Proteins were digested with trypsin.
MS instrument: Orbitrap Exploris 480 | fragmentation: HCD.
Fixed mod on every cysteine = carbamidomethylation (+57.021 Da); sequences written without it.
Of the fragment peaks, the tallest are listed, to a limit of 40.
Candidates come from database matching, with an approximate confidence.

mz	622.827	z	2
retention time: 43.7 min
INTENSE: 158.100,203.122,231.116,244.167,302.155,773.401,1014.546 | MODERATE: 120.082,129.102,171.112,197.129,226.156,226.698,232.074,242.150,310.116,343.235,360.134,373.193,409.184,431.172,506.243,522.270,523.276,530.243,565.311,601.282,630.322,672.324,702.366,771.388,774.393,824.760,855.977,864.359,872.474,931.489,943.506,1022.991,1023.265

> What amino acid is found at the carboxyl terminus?
That is lysine (K).

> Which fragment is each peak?
  129.102 y1-H2O
  171.112 internal VA
  197.129 internal VP
  203.122 a2
  226.156 y2-H2O
  231.116 b2
  232.074 internal AC
  242.150 internal VAA
  244.167 y2
  302.155 b3
  343.235 y3
  360.134 internal CAQ
  373.193 b4
  431.172 internal ACAQ
  702.366 y6
  773.401 y7
  872.474 y8
  943.506 y9
  1014.546 y10

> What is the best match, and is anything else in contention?
1. MVAAVACAQVPK [0.99]

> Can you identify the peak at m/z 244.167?
m/z: 244.167 | Ion: y2 | Description: the last 2 residues (PK), charge 1+

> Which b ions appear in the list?
b2, b3 and b4.